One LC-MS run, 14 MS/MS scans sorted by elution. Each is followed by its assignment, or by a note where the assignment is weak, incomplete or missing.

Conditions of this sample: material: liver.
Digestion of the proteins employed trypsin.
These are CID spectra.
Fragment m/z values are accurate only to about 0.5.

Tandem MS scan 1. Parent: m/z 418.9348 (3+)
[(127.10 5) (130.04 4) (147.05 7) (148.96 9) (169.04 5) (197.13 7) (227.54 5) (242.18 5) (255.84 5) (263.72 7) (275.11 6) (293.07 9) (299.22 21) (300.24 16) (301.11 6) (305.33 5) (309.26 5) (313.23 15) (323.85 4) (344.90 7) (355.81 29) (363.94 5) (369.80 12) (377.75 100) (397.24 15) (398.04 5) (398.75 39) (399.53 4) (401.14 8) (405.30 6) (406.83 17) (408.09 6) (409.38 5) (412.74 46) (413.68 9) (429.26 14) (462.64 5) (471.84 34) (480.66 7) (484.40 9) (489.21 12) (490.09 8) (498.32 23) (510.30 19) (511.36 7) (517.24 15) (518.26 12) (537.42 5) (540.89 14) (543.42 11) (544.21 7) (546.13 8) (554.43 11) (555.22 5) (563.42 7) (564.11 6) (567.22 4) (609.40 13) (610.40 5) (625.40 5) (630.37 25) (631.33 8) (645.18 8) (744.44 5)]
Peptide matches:
#1 (cam)-RSKPVLGSIIK (65%)
#2 another sequence or form (35%)
What each peak is: y1 = 147.05 | y5 = 517.24 | y6 = 630.37 | b3 = 429.26 | b5 = 625.40 | b5 2+ = 313.23 | b6 2+ = 369.80 | b7 2+ = 398.75 | y2-H2O = 242.18 | b9-H2O 2+ = 489.21 | a3 = 401.14 | b9 2+ or a4 = 498.32 | precursor-H2O 3+ = 412.74 | y6 13C = 631.33

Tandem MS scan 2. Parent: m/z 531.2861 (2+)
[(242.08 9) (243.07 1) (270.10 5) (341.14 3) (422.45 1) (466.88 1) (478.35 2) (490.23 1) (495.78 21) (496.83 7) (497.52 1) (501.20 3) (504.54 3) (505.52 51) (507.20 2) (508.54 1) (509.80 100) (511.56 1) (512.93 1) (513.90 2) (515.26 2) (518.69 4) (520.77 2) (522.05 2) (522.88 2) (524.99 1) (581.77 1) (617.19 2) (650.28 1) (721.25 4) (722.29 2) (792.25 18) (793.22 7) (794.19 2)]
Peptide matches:
#1 (cam)-VLAAC(cam)LTEK (35%)
#2 another sequence or form (65%)
What each peak is: y6 = 721.25 | y7 = 792.25 | b2 = 270.10 | b3 = 341.14 | a2 = 242.08 | y6 13C = 722.29 | y7 13C = 793.22

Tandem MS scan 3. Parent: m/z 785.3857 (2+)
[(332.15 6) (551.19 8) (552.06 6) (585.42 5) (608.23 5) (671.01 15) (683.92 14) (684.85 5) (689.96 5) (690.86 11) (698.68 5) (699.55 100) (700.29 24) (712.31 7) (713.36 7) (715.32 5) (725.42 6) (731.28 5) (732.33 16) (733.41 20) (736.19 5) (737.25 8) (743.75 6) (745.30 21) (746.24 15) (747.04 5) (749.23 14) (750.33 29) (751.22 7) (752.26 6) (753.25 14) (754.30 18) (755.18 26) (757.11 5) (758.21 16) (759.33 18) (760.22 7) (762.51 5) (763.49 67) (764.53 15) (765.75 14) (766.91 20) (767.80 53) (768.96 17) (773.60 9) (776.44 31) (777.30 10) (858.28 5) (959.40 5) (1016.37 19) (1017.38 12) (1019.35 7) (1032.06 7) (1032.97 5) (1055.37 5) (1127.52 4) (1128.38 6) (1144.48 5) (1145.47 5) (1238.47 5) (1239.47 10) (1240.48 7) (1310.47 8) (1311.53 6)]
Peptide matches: none found

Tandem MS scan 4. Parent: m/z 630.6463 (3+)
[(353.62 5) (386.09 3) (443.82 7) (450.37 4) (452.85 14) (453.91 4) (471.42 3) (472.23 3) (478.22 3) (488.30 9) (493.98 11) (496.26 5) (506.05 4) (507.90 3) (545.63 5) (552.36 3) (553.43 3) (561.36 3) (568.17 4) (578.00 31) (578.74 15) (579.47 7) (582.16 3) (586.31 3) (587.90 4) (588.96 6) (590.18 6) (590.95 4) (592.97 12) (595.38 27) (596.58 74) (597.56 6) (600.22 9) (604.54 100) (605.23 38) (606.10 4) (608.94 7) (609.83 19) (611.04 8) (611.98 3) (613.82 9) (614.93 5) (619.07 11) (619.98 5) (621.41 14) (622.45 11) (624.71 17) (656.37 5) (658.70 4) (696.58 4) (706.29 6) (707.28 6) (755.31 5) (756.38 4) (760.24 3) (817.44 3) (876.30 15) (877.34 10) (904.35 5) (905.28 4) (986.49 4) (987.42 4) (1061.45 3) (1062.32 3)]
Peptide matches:
#1 (cam)-KLEDINESPTPEGFTR (15%)
#2 KLED(cam)INESPTPEGFTR (10%)
#3 KLEDINE(cam)SPTPEGFTR (5%)
#4 KLE(cam)DINESPTPEGFTR (5%)
#5 another sequence or form (65%)
Too few site-determining ions to place the modification firmly.
What each peak is under the best match: y6 = 706.29 | y8 = 904.35 | y8 2+ = 452.85 | y9 2+ = 496.26 | b5 = 656.37 | b8 = 986.49 | b8 2+ = 493.98 | b10 2+ = 592.97 | precursor-H2O 3+ = 624.71

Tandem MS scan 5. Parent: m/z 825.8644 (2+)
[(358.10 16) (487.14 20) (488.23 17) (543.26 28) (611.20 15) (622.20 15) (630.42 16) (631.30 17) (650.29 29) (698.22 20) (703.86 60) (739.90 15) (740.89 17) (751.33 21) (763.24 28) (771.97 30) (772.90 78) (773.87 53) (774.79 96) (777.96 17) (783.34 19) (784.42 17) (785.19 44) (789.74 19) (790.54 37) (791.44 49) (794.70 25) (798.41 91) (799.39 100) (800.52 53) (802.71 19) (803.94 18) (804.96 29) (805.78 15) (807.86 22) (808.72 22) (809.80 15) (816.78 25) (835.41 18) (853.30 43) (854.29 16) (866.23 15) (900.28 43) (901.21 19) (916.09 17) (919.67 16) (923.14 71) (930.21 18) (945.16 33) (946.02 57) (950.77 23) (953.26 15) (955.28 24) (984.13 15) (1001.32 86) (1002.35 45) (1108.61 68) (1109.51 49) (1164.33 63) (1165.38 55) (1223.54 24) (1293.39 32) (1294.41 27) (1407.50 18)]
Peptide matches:
#1 MLLEYTDSSYD(cam)EK (45%)
#2 MLLEYTDSSYDE(cam)K (30%)
#3 another sequence or form (25%)
Too few site-determining ions to place the modification firmly.
What each peak is under the best match: y4 = 611.20 | y5 = 698.22 | y6 = 785.19 | y7 = 900.28 | y8 = 1001.32 | y9 = 1164.33 | y10 = 1293.39 | y11 2+ = 703.86 | b3 = 358.10 | b4 = 487.14 | b5 = 650.29 | b6 = 751.33 | b7 = 866.23 | b8 = 953.26 | a5 = 622.20 | precursor-H2O 2+ = 816.78 | y7 13C = 901.21 | y8 13C = 1002.35 | y9 13C = 1165.38 | y10 13C = 1294.41

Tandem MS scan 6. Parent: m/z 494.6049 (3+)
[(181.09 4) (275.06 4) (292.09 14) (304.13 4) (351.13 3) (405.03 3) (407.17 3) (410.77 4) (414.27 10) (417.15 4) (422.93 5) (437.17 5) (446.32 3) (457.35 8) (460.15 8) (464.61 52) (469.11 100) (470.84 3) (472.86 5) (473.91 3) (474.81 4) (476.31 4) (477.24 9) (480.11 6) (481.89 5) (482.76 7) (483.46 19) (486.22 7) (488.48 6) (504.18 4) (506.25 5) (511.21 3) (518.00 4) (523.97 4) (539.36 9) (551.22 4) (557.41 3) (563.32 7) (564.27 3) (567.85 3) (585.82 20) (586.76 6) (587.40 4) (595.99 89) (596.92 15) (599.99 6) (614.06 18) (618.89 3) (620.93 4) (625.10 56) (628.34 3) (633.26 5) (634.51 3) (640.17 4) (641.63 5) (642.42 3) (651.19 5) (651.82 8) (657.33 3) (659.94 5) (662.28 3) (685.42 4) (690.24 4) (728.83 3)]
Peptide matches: no reliable match

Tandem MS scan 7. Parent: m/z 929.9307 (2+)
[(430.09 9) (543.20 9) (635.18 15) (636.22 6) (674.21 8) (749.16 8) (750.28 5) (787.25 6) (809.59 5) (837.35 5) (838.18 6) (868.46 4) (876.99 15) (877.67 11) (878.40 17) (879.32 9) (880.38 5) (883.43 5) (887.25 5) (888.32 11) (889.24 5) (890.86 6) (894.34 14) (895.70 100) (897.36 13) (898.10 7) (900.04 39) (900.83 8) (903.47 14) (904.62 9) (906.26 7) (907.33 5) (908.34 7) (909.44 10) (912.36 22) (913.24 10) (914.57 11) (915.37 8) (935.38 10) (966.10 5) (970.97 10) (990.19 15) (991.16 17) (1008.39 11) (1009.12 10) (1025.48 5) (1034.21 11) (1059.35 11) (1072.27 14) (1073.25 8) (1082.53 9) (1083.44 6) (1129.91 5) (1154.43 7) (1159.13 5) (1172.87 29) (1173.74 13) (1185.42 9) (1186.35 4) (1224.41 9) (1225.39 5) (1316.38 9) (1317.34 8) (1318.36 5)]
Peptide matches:
#1 (cam)-MQLIMLC(cam)YNPDFEK (70%)
#2 another sequence or form (30%)
What each peak is: y5 = 635.18 | y6 = 749.16 | y7 = 912.36 | y8 = 1072.27 | y9 = 1185.42 | y10 = 1316.38 | b3 = 430.09 | b4 = 543.20 | b5 = 674.21 | b6 = 787.25 | b9 = 1224.41 | y7-H2O = 894.34 | y5 13C = 636.22 | y7 13C = 913.24 | y8 13C = 1073.25 | y9 13C = 1186.35 | b9 13C = 1225.39 | y10 13C = 1317.34

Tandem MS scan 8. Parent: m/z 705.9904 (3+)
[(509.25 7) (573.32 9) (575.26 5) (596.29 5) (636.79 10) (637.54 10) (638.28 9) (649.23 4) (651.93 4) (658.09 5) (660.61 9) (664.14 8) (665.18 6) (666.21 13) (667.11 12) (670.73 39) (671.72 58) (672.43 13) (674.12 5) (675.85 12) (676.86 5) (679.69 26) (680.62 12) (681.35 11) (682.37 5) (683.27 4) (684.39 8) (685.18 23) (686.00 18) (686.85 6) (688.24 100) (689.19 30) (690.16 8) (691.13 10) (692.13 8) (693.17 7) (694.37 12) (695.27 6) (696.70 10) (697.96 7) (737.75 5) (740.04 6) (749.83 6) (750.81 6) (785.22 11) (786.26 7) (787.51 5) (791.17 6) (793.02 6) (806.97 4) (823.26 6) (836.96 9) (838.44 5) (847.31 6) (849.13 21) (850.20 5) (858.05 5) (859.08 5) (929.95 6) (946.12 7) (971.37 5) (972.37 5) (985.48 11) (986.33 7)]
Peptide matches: unassigned

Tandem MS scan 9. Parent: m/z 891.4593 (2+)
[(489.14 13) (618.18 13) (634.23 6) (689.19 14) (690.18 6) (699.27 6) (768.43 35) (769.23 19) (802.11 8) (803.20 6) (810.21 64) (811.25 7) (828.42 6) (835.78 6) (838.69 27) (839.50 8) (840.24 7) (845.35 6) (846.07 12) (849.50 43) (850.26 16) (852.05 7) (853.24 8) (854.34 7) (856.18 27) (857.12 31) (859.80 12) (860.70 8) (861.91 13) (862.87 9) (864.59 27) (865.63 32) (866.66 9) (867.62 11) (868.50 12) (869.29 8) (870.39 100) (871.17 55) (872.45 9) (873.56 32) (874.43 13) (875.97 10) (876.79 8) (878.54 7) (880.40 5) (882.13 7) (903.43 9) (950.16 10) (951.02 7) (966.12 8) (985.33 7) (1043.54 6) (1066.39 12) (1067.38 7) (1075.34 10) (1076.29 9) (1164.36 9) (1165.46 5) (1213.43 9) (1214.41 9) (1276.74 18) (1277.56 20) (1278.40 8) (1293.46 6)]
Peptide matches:
#1 (cam)-LGDLLFYTIAEGQER (30%)
#2 another sequence or form (70%)
What each peak is: y4 = 489.14 | y5 = 618.18 | y6 = 689.19 | y8 = 903.43 | y9 = 1066.39 | y10 = 1213.43 | b10 = 1164.36 | b11 = 1293.46 | b9-H2O = 1075.34 | y6 13C = 690.18 | y9 13C = 1067.38 | b10 13C = 1165.46

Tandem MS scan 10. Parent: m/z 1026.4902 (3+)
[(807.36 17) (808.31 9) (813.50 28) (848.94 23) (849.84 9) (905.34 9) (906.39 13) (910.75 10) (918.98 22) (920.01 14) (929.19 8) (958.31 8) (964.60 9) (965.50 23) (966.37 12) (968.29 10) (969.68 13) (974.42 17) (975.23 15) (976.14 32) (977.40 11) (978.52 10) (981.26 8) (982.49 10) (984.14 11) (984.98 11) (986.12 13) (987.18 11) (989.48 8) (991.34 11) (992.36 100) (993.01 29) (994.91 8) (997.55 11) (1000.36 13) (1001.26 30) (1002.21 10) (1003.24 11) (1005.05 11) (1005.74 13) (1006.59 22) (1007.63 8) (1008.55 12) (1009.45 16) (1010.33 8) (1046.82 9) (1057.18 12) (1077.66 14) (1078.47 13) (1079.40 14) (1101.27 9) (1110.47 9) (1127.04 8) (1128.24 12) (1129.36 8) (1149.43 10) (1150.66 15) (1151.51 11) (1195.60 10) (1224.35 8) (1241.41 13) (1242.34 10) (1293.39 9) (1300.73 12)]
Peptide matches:
#1 LSDFGQETSYIEDNSNQN(deam)GAVSLIFSLK (65%)
#2 another sequence or form (35%)
What each peak is: y7 = 807.36 | y8 = 906.39 | y9 = 977.40 | y11 = 1149.43 | y17 2+ = 918.98 | y19 2+ = 1057.18 | b10 = 1128.24 | b11 = 1241.41 | y7 13C = 808.31 | b10 13C = 1129.36 | b11 13C = 1242.34

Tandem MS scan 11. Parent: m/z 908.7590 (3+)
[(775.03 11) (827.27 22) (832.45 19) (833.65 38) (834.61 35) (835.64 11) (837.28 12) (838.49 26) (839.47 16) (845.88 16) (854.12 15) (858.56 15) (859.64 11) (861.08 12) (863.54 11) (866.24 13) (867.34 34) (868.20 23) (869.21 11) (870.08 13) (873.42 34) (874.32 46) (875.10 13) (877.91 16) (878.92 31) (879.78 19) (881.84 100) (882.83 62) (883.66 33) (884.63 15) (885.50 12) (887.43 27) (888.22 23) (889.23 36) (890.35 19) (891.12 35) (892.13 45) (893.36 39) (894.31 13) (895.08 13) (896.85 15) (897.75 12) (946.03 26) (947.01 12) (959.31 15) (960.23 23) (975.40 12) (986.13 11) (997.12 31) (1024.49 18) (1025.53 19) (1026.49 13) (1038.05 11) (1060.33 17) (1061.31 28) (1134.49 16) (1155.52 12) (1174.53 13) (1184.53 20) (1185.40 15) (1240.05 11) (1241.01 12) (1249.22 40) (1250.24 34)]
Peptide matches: unknown

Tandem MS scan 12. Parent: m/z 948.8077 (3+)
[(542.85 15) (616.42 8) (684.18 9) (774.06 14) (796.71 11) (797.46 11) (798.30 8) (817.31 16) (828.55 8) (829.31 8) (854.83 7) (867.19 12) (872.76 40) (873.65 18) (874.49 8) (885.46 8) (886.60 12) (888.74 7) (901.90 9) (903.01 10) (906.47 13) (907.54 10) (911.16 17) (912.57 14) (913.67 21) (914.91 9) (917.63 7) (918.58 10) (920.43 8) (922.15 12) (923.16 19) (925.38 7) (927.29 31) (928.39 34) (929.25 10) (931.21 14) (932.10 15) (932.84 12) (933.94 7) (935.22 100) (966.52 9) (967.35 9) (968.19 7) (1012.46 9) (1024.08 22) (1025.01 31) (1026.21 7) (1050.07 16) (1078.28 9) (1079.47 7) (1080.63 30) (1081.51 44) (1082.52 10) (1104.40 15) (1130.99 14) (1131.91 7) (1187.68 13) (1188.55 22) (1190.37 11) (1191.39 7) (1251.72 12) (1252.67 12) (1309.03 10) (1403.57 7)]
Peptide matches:
#1 DILQDVLDADLSN(deam)EAFPFSTHQLVR (45%)
#2 DILQ(deam)DVLDADLSNEAFPFSTHQLVR (20%)
#3 DILQDVLDADLSNEAFPFSTHQLVR selected as M+1 (10%)
#4 another sequence or form (25%)
What each peak is under the best match: y9 2+ = 542.85 | y10 2+ = 616.42 | y13 2+ = 774.06 | y14 2+ = 817.31 | y20 2+ = 1130.99 | y21 2+ = 1188.55 | y23 2+ = 1309.03 | y23 3+ = 872.76 | b6 = 684.18 | b7 = 797.46 | b8 = 912.57 | b9-NH3 = 966.52 | b17-H2O 2+ = 920.43 | y19 2+ or b10-NH3 = 1081.51

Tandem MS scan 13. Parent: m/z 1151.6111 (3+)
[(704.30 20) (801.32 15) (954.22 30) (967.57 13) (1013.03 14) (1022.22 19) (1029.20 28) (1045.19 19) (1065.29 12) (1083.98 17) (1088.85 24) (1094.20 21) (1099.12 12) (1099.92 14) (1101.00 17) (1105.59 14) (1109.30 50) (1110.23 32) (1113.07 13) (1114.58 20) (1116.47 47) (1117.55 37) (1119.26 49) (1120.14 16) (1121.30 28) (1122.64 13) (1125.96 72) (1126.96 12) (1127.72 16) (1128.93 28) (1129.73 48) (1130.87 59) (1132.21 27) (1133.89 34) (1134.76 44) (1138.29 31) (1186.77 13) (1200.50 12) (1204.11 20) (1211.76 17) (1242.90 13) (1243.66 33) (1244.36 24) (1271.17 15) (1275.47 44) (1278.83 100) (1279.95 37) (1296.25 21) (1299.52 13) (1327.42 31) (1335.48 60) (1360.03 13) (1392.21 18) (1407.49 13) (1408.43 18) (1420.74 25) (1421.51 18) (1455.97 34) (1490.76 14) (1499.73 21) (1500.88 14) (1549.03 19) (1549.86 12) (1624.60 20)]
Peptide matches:
#1 WGIVSAGLIANDFTTVLSSLPSSEH(cam)QVVAVAAR (25%)
#2 WGIVSAGLIANDFTTVLSSLPSSE(cam)HQVVAVAAR (10%)
#3 another sequence or form (65%)
Too few site-determining ions to place the modification firmly.
What each peak is under the best match: y18 2+ = 954.22 | y21 2+ = 1128.93 | y24 2+ = 1278.83 | y25 2+ = 1335.48 | y26 2+ = 1392.21 | y27 2+ = 1420.74 | y28 2+ = 1455.97 | y29 2+ = 1499.73 | y30 2+ = 1549.03

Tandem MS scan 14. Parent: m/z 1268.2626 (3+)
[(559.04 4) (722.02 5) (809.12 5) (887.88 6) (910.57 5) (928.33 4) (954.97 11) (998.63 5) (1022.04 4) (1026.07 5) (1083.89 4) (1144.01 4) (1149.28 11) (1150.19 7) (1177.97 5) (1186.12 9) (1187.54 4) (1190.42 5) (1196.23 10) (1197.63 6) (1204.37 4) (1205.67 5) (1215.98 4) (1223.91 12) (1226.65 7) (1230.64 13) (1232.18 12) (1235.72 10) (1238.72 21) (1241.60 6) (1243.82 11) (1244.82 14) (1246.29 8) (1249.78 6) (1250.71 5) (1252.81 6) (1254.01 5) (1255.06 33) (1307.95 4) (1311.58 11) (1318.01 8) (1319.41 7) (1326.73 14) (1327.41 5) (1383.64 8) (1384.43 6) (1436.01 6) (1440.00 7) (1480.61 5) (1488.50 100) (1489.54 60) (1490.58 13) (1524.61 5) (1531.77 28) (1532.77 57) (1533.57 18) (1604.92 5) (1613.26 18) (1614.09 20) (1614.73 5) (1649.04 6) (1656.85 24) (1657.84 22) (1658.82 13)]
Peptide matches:
#1 DTC(cam)LSYSPLLQNMIDEFSDYFLSLC(cam)KDVVSNK selected as M+1 (90%)
Chemical formula: C167H257N39O56S3
Backbone bonds with an ion: 9 of 31
Order not shown by the fragments: D1-T2, C3-L4, Q11-N12, M13-D15, E16-K32
What each peak is: y17 2+ = 1026.07 | y20 2+ = 1205.67 | y22 2+ = 1326.73 | y24 2+ = 1440.00 | y25 2+ = 1488.50 | y26 2+ = 1531.77 | y27 2+ = 1613.26 | y28 2+ = 1656.85 | y30 3+ = 1196.23